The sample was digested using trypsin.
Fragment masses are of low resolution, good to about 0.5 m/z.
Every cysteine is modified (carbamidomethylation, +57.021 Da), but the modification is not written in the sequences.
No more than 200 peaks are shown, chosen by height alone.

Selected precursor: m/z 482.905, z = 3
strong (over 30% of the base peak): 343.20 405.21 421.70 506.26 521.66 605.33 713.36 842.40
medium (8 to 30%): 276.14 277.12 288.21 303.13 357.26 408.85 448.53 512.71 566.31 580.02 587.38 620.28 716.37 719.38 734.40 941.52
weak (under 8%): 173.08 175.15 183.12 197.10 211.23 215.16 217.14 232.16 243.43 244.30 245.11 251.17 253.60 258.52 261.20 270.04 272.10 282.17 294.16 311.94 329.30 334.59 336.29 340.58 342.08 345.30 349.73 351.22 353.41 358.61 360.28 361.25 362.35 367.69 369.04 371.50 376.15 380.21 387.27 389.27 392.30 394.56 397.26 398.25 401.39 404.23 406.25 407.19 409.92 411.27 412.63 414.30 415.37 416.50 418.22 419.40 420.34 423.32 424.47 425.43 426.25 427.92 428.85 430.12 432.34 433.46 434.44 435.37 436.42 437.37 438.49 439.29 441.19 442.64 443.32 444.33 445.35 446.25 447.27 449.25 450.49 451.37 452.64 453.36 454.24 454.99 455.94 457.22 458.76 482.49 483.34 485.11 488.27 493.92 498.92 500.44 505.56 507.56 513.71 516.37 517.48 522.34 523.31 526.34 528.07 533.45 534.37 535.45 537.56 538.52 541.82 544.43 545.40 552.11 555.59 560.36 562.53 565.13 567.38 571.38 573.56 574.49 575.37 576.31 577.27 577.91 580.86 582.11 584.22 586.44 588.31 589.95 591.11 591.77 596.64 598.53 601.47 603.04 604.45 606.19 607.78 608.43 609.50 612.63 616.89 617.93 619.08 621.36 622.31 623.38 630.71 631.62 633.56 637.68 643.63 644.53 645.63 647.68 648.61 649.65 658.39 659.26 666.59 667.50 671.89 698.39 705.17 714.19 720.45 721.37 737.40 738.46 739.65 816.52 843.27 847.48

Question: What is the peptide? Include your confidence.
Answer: HLEWFEVTETR (99%)

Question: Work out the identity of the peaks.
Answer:
- 251.17: b(2)
- 276.14: y(2)
- 303.13: y(5)^2
- 357.26: b(5)^2
- 380.21: b(3)
- 405.21: y(3)
- 406.25: y(3) isotope
- 421.70: b(6)^2
- 506.26: y(4)
- 512.71: b(8)-H2O^2
- 521.66: b(8)^2
- 566.31: b(4)
- 567.38: b(4) isotope
- 605.33: y(5)
- 606.19: y(5) isotope
- 713.36: b(5)
- 714.19: b(5) isotope
- 716.37: y(6)-H2O
- 734.40: y(6)
- 842.40: b(6)
- 843.27: b(6) isotope
- 941.52: b(7)

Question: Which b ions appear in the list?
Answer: b2, b3, b4, b5, b6, b7 and b8.

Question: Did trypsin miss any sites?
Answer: There are none.